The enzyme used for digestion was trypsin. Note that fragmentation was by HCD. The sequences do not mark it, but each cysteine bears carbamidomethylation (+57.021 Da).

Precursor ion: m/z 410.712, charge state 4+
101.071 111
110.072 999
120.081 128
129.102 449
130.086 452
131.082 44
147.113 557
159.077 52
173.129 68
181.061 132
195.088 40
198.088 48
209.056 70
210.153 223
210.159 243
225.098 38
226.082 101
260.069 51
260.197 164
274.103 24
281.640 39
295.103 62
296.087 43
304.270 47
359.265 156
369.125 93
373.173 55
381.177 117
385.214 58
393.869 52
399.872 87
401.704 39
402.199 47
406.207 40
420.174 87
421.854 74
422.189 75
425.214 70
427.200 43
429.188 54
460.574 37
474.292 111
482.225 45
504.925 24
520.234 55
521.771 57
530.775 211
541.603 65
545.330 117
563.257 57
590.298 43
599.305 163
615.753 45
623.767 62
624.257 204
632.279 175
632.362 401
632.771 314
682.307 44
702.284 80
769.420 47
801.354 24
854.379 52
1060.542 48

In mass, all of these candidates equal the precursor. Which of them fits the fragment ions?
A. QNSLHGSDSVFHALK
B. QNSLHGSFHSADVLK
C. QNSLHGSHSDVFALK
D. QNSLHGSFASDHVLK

QNSLHGSFHSADVLK, option B.

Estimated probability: 99%
Fragment assignments:
| m/z | ion |
|---|---|
| 101.07 | a(1) |
| 110.07 | immonium H |
| 120.08 | immonium F |
| 129.10 | y(1)-H2O |
| 130.09 | y(1)-NH3 |
| 131.08 | internal SA-CO |
| 147.11 | y(1) |
| 159.08 | internal SA |
| 195.09 | internal HG |
| 225.10 | b(2)-H2O |
| 226.08 | b(2)-NH3 |
| 260.20 | y(2) |
| 274.10 | internal SAD |
| 281.64 | b(5)-H2O++ |
| 359.27 | y(3) |
| 373.17 | internal SADV |
| 385.21 | y(7)++ |
| 399.87 | y(11)+++ |
| 406.21 | prec-H2O++++ |
| 425.21 | b(4)-H2O |
| 427.20 | b(8)-H2O++ |
| 429.19 | internal HGSF |
| 474.29 | y(4) |
| 521.77 | y(10)-H2O++ |
| 530.78 | y(10)++ |
| 545.33 | y(5) |
| 563.26 | b(5)-NH3 |
| 590.30 | y(11)-H2O++ |
| 599.31 | y(11)++ |
| 632.28 | b(12)-H2O++ |
| 632.36 | y(6) |
| 632.77 | b(12)-NH3++ |
| 682.31 | b(13)-NH3++ |
| 769.42 | y(7) |
| 854.38 | b(8)-NH3 |
| 1060.54 | y(10) |